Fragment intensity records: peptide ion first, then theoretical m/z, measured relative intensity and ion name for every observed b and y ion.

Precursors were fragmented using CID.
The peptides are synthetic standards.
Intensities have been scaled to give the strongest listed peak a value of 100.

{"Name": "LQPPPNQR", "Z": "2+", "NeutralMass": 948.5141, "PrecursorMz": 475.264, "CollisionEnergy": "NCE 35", "mass_to_charge": [175.119,242.150,257.640,303.178,306.167,339.203,354.693,417.220,418.722,436.255,514.273,611.326,708.379,775.410,836.437], "int": [1,21,1,1,1,1,100,1,1,1,1,1,51,1,1], "label": ["y1","b2","y4++","y2","y5++","b3","y6++","y3","y7++","b4","y4","y5","y6","b7","y7"]}

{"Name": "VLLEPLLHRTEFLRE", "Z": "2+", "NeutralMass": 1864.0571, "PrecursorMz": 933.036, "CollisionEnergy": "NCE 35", "mass_to_charge": [304.162,326.244,417.246,455.286,458.287,536.337,544.286,552.339,564.314,586.861,600.828,651.382,657.370,665.423,693.357,705.896,724.917,770.418,778.507,781.459,794.404,826.960,859.509,883.502,915.566], "int": [1,3,4,3,1,3,3,1,29,1,3,3,2,4,5,100,3,6,3,4,16,10,63,5,18], "label": ["y2","b3","y3","b4","b8++","b9++","y8++","b5","y4","b10++","y9++","b11++","y10++","b6","y5","y11++","b12++","y12++","b7","b13++","y6","y13++","b14++","y14++","b8"]}

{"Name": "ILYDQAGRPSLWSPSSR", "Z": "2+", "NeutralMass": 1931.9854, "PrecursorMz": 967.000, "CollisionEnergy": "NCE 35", "mass_to_charge": [349.183,390.239,446.236,459.246,460.235,505.266,533.268,551.288,586.812,615.323,633.324,650.841,704.361,714.871,719.347,744.386,761.383,772.384,832.431,836.428,853.916,910.458,917.484,919.463,1014.537,1016.516,1101.569,1172.617,1214.653,1229.639,1300.676,1400.732,1428.734,1487.764,1543.761,1584.817,1671.849,1706.824,1758.881], "int": [1,1,6,1,1,1,6,1,1,2,1,3,1,100,6,1,1,3,3,1,2,2,16,3,1,40,1,1,5,1,1,6,1,7,1,1,1,1,3], "label": ["y3","b3","y4","b8++","y8++","b4","y5","b10++","y10++","y11++","b5","y12++","b6","y13++","y6","b13++","b7","y14++","y7","b15++","y15++","y16++","b8","y8","b9","y9","b10","y10","b11","y11","y12","b12","y13","b13","y14","b14","b15","y15","b16"]}